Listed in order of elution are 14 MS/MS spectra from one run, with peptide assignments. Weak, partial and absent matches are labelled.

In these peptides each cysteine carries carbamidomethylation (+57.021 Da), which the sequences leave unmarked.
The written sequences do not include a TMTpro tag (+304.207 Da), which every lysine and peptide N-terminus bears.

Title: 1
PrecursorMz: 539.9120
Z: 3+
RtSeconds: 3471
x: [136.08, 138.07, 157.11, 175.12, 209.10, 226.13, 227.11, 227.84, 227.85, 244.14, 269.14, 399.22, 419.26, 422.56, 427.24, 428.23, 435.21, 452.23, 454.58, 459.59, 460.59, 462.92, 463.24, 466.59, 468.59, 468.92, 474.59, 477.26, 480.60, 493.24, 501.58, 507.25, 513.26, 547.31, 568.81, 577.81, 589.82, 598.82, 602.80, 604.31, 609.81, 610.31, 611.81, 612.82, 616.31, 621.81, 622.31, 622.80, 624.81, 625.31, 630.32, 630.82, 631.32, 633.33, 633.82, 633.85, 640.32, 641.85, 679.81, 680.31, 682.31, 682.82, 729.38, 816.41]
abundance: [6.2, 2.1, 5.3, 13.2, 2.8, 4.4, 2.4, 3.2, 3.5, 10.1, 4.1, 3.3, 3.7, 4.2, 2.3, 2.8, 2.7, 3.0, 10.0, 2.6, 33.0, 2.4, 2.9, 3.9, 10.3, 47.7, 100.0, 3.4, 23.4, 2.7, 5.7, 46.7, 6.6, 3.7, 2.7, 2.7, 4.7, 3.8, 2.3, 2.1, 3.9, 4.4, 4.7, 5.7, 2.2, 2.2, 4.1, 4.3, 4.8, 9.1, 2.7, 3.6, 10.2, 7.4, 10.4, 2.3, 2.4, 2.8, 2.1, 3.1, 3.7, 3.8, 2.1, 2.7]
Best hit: NQSYRS(ph)RS(ph)R (confidence 45%) / NQS(ph)YRSRS(ph)R (confidence 15%)
Same sequence; the site is what is uncertain.
Fragment ions, assuming the first:
136.08	immonium Y
157.11	y1-H2O
175.12	y1
244.14	y2-H3PO4
419.26	b1
477.26	b5++
507.25	p-H3PO4+++
547.31	b2
589.82	b7-H3PO4++

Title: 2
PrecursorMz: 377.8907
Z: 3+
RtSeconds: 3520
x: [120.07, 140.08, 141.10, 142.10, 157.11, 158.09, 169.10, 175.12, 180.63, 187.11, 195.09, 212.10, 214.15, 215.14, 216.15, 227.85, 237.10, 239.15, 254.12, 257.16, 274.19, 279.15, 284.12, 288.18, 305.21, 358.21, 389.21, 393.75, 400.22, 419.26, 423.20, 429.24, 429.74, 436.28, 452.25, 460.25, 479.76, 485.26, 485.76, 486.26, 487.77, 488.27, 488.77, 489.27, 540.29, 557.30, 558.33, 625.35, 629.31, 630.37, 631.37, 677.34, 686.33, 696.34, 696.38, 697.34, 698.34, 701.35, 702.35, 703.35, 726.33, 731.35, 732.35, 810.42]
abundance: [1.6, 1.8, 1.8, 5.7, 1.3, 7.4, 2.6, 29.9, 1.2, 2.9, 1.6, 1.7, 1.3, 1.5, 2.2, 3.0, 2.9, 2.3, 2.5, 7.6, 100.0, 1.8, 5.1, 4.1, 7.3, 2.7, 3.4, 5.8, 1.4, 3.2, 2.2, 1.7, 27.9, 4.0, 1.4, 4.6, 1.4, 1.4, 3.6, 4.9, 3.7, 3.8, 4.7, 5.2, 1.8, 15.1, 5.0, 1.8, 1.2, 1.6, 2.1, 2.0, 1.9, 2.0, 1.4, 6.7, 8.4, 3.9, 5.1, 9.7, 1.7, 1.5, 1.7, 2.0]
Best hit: NRPADVR (confidence 95%)
Mods: only the fixed ones | Calculated mass: 1130.6481 Da | Order taken from the database: none
Fragment ions:
141.10	int(PA-CO)
157.11	y1-H2O
158.09	y1-NH3
169.10	int(PA)
175.12	y1
257.16	y2-NH3
274.19	y2
279.15	y5++
284.12	int(PAD)
288.18	b2++
305.21	cleaved tag
389.21	y3
419.26	b1
429.74	b5++
460.25	y4
557.30	y5
558.33	b2-NH3
696.38	y6-NH3

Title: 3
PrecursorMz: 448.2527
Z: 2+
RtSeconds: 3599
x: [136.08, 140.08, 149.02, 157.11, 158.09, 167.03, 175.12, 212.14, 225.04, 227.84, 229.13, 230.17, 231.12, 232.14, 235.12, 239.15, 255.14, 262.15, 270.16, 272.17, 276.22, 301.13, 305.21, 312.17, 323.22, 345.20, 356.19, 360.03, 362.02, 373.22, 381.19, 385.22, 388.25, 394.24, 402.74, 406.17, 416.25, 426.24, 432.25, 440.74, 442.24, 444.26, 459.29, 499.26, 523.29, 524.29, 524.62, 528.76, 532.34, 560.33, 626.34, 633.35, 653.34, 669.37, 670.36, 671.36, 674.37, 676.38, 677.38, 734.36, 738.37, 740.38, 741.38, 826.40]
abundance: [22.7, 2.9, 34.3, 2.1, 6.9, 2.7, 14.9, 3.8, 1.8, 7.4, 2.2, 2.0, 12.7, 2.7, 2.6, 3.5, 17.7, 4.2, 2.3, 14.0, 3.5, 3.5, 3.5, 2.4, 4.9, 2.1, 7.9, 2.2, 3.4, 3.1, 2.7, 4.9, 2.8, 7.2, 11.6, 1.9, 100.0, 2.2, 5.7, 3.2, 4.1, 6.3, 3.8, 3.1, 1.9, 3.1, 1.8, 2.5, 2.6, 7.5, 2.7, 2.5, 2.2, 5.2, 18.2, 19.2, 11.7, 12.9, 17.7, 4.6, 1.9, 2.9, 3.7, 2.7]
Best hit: no confident match

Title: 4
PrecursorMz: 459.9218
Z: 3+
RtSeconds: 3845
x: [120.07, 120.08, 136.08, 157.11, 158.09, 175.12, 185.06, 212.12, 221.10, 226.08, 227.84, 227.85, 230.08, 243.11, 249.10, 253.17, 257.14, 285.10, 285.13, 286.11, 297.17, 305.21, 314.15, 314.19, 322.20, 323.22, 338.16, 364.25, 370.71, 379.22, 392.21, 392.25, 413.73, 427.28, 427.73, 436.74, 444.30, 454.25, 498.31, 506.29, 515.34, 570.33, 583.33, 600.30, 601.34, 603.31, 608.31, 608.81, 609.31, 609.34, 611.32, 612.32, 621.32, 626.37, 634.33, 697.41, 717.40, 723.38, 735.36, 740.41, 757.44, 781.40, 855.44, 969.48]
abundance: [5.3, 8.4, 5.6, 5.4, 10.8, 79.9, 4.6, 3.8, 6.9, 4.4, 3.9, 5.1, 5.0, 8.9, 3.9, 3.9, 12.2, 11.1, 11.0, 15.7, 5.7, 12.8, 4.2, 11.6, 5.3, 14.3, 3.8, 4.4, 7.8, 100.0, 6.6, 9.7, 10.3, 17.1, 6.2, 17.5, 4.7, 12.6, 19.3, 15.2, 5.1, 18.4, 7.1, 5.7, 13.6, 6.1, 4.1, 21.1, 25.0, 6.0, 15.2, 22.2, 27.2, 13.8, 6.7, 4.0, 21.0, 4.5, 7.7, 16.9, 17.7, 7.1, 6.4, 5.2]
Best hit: SGGDNRALQR (confidence 30%)
Fragment ions:
157.11	y1-H2O
158.09	y1-NH3
175.12	y1
230.08	int(DN)
305.21	cleaved tag
322.20	y5++
364.25	a1
370.71	y6-NH3++
379.22	y6++
392.25	b1
427.73	y7-H2O++
436.74	y7++
454.25	p-NH3+++
506.29	b3
603.31	b4-H2O
621.32	b4
626.37	y5-NH3
735.36	b5
740.41	y6-NH3
757.44	y6
855.44	y7-NH3
969.48	y9-NH3

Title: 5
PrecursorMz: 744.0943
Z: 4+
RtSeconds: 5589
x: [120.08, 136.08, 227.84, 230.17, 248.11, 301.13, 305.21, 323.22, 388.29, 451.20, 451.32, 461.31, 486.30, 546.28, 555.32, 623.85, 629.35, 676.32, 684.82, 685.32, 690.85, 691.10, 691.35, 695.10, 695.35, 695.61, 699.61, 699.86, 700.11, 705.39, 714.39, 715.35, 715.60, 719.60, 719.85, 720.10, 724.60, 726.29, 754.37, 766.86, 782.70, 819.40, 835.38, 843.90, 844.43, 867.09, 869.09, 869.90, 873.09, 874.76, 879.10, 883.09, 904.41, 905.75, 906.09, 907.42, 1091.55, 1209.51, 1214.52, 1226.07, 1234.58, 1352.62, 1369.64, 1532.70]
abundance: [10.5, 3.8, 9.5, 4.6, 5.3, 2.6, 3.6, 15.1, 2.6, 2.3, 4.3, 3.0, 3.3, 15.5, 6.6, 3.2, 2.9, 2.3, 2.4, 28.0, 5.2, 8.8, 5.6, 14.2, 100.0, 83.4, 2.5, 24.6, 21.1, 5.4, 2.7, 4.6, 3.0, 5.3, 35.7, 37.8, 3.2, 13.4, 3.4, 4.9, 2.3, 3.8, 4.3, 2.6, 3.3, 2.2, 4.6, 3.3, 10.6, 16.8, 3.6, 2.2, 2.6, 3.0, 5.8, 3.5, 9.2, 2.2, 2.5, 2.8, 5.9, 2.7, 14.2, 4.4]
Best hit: none found

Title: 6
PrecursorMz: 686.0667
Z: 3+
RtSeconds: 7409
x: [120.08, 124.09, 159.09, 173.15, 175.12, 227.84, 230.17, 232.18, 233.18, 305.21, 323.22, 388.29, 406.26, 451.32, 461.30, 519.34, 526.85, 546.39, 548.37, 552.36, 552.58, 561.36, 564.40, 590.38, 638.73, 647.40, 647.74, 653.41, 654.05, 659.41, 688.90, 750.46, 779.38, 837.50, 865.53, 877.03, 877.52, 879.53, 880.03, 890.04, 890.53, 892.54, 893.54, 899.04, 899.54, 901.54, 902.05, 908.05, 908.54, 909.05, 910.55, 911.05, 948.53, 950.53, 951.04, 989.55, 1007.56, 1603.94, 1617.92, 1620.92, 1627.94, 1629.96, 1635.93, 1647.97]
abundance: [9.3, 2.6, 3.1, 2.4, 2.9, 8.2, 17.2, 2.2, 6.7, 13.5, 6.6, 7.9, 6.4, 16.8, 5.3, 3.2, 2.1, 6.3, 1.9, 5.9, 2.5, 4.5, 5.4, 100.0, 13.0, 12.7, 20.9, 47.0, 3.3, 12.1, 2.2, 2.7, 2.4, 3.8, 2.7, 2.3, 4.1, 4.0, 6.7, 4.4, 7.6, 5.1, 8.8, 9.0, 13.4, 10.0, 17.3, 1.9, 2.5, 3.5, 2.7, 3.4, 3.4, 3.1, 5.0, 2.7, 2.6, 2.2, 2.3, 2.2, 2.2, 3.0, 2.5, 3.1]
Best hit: TIKTS(ph)SGEIK (confidence 95%)
Mods: phosphorylation on S5 | Calculated mass: 2055.1799 Da | Order taken from the database: K3-T4, G7-E8
Fragment ions:
305.21	cleaved tag
406.26	b1
451.32	y1
519.34	b2
526.85	b4++
546.39	y2-H2O
561.36	b5-H3PO4++
564.40	y2
653.41	p-H3PO4+++
750.46	y4
837.50	y5
1007.56	y7-H3PO4

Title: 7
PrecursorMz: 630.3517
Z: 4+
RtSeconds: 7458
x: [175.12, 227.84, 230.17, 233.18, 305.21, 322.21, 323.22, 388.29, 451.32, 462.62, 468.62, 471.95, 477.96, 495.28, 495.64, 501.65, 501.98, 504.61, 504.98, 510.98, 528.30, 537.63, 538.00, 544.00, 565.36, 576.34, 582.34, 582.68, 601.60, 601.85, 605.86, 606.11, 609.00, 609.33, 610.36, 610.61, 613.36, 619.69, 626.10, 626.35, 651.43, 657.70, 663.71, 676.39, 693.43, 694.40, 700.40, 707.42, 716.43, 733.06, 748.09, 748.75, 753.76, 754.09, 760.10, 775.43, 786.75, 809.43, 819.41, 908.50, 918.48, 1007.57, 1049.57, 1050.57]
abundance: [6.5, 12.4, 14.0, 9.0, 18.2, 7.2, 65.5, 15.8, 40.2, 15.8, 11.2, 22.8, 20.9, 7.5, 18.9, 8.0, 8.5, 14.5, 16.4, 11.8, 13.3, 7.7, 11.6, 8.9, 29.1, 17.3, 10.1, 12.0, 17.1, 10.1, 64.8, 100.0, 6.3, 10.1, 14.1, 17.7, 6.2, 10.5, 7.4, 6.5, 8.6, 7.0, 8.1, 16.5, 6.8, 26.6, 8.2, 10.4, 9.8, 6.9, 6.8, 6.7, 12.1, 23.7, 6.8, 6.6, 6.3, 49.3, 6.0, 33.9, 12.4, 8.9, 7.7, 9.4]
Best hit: none found

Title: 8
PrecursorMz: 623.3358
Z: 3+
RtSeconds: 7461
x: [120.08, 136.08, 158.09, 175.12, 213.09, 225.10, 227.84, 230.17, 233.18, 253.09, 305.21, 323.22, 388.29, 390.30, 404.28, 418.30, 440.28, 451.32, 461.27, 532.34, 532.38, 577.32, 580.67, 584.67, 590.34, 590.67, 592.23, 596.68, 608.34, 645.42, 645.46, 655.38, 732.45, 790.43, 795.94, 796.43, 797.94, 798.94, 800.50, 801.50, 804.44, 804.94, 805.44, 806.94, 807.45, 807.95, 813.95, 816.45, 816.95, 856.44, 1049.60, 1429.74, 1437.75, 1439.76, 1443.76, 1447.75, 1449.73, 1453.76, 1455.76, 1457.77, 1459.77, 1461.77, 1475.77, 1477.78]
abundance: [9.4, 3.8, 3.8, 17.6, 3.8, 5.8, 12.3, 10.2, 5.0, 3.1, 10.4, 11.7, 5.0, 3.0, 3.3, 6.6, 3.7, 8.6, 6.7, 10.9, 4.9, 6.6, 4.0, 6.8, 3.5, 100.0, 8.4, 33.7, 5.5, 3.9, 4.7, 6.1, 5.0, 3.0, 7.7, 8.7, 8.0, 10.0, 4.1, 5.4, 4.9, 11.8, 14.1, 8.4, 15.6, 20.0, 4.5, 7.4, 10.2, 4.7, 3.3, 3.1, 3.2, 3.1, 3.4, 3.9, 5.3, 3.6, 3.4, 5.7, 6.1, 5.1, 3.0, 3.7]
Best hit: SS(ph)FLANKQER (confidence 45%) / S(ph)SFLANKQER (confidence 30%)
Same sequence; the site is what is uncertain.
Fragment ions, assuming the first:
120.08	immonium F
158.09	y1-NH3
175.12	y1
305.21	cleaved tag
461.27	b2-H3PO4
590.67	p-H3PO4+++
608.34	b3-H3PO4
655.38	y8++
1049.60	y6

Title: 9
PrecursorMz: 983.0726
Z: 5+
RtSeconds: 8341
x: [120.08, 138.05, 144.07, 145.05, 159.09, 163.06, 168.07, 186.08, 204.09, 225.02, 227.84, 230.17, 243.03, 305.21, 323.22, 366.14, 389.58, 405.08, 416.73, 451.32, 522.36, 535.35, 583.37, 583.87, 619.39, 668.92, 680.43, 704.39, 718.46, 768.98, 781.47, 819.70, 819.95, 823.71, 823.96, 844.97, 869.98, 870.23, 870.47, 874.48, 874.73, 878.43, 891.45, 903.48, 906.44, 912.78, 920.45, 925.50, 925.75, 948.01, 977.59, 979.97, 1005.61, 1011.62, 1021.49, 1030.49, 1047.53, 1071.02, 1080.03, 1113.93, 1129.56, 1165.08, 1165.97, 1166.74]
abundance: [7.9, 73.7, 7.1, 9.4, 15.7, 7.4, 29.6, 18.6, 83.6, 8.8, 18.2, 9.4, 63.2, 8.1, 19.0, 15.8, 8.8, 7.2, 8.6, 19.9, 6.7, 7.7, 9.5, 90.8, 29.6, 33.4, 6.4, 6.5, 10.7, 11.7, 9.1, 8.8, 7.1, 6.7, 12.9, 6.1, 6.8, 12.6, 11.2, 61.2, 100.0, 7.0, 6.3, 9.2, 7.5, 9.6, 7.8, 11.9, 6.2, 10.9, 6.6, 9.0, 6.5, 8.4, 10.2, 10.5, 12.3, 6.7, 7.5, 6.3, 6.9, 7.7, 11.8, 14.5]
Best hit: no confident match

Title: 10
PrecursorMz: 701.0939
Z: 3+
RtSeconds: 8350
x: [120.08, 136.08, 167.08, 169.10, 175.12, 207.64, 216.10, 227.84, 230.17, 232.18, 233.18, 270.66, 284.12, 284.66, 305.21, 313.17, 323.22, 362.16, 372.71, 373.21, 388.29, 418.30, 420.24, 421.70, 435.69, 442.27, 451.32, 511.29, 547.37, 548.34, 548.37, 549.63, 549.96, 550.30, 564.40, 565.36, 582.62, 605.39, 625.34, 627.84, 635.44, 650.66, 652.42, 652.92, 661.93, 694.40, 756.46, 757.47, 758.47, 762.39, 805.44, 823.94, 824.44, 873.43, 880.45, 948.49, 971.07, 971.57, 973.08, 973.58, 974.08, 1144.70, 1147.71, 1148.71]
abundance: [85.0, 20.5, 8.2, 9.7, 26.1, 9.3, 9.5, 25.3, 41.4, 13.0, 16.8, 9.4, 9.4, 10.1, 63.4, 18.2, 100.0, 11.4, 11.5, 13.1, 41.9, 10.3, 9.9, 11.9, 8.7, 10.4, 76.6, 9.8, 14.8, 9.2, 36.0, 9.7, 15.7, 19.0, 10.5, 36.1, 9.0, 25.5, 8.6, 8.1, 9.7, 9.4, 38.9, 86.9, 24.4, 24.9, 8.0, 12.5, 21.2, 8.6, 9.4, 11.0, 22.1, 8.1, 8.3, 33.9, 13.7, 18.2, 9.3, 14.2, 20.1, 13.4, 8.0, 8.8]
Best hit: DKDTGELVALK (confidence 65%)
Fragment ions:
305.21	cleaved tag
420.24	b1
451.32	y1
564.40	y2
627.84	b6++
635.44	y3

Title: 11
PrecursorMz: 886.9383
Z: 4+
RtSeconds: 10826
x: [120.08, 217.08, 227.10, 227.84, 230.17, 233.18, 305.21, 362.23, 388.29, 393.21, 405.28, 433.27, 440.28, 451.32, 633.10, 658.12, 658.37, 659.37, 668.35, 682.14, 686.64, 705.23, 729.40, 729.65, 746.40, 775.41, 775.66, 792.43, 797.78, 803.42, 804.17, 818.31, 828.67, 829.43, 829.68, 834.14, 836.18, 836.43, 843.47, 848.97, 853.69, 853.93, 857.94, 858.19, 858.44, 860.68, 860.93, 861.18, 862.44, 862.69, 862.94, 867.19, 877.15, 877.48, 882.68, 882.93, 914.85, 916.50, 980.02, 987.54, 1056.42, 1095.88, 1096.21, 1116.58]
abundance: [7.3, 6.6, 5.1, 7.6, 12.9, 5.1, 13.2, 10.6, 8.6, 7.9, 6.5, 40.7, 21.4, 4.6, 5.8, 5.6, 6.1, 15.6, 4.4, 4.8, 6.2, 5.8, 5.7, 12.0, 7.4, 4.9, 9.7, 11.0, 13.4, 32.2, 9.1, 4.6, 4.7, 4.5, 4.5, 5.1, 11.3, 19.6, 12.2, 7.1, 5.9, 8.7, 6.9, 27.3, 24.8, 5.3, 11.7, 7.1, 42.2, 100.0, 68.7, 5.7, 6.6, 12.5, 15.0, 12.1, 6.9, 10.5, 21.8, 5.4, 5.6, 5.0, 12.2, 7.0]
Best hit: no reliable match

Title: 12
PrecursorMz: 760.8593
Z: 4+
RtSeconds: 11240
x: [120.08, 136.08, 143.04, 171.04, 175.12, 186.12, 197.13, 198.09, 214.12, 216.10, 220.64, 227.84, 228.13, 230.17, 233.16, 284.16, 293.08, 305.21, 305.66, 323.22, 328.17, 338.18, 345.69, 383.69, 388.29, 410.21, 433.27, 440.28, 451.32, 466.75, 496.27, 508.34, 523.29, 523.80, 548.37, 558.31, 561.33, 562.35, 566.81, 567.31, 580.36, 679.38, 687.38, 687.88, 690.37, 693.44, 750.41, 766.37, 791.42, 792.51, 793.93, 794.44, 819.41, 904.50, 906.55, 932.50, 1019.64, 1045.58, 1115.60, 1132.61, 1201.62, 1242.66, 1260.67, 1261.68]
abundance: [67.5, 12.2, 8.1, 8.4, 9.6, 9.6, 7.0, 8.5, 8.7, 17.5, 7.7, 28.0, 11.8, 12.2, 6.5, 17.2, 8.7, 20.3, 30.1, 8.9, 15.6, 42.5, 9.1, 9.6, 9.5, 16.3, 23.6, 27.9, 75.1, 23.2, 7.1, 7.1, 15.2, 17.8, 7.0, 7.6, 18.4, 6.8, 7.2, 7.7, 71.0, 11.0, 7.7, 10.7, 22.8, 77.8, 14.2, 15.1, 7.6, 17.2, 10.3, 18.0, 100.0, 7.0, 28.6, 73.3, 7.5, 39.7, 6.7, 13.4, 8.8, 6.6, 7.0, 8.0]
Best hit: no confident match
Seems to contain ions of: QQEELLSQLNVLEK (3+, m/z 760.44): y1 451.32, b2 561.33, y2 580.36, b3 690.37, y3 693.44, y4 792.51, b4 819.41, y5 906.55, b5 932.50, y6 1019.64, b6 1045.58, b7 1132.61, b8 1260.67

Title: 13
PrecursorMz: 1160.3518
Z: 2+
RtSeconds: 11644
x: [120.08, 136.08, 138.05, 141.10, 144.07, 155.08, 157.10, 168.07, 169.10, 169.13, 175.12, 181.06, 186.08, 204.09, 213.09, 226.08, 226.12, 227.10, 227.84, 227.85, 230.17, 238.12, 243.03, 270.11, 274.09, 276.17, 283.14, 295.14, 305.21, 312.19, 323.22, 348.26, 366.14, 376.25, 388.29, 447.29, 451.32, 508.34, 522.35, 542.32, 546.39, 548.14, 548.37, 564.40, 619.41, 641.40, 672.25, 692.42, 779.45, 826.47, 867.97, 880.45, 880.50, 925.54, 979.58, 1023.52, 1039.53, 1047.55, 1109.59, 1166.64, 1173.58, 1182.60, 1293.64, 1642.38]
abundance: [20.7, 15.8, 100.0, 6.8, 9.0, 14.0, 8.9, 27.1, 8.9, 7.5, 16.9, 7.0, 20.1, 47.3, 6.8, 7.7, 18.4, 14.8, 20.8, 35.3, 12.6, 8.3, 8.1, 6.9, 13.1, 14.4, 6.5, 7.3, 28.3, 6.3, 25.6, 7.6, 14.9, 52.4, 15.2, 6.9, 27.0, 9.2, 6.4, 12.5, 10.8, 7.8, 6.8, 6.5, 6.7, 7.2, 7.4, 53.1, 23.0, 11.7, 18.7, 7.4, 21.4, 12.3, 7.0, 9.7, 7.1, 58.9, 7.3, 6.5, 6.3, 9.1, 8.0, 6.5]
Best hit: no peptide assigned

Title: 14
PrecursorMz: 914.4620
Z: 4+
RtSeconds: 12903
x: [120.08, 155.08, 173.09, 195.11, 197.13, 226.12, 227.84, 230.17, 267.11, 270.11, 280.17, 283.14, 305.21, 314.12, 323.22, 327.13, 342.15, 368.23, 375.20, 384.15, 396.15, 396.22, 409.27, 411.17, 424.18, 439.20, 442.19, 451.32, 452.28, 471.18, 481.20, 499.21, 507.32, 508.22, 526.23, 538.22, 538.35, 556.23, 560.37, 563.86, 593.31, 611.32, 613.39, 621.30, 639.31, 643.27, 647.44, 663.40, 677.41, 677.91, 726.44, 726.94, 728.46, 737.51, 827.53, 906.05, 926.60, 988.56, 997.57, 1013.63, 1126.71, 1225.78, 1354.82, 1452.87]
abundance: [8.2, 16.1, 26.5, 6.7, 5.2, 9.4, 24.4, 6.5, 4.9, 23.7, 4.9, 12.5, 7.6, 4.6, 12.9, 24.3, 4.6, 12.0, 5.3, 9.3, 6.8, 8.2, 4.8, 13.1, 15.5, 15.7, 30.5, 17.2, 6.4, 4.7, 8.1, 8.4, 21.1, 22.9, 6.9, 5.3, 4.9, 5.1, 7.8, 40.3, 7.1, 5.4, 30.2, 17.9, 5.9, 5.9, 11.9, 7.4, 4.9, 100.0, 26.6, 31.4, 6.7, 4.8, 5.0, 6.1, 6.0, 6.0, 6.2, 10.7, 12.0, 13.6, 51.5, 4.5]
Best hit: unidentified

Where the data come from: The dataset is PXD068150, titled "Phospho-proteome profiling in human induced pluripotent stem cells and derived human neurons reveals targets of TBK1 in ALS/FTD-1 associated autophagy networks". The sample under study is from Homo sapiens. Recorded for this sample: method: TMTpro 18-plex, Orbitrap HCD MS2. Protease used: trypsin. Fragmentation | HCD.